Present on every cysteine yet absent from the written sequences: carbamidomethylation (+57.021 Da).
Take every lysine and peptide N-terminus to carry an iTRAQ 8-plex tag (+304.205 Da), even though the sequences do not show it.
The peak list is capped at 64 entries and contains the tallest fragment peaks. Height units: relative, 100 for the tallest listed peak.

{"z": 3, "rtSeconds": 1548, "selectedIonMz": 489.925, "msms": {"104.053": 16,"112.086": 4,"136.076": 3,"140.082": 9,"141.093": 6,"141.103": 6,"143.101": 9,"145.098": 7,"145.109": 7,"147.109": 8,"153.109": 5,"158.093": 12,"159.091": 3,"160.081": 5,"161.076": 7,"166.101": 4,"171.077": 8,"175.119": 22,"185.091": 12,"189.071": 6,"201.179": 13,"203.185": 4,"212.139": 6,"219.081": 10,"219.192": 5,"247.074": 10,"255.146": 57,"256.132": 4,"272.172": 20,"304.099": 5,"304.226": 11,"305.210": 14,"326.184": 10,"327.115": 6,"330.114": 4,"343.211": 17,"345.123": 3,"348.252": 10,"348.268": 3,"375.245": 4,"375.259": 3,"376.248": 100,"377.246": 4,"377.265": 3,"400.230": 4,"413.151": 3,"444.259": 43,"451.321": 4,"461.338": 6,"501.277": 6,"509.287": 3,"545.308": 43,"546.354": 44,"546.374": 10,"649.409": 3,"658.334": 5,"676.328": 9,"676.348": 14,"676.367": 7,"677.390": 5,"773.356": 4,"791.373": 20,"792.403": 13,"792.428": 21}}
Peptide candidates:
- ALGMDMTTAPR (near certain)
Modified residues: only the fixed ones
Formula: C54[13C]7H106N17[15N]O19S2
Intensity explained: 68%
Bonds covered: 9 of 10
Protein match: Zinc finger piccolo-type domain-containing protein (BSN, A0ABI7ZKT6)
Protein positions: 233-243
Species: Felis catus
What each peak is: imm M at 104.053, imm R-NH3 at 112.086, y1-NH3 at 158.093, internal GM-CO at 161.076, y1 at 175.119, internal GM at 189.071, internal MD-CO at 219.081, internal MD at 247.074, y2-NH3 at 255.146, y2 at 272.172, internal GMD at 304.099, y3-NH3 at 326.184, y3 at 343.211, a1 at 348.252, b1 at 376.248, y4 at 444.259, a2 at 461.338, y5 at 545.308, b3 at 546.354, y6-H2O at 658.334, y6 at 676.348, b4 at 677.390, y7-H2O at 773.356, y7 at 791.373, b5 at 792.428

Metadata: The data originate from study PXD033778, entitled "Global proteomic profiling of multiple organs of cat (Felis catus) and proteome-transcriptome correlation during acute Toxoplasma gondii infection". organism=Felis catus. Sample details: time: 7 days post-infection. Digestion was done with trypsin. What were the spectra measured on? TripleTOF 5600.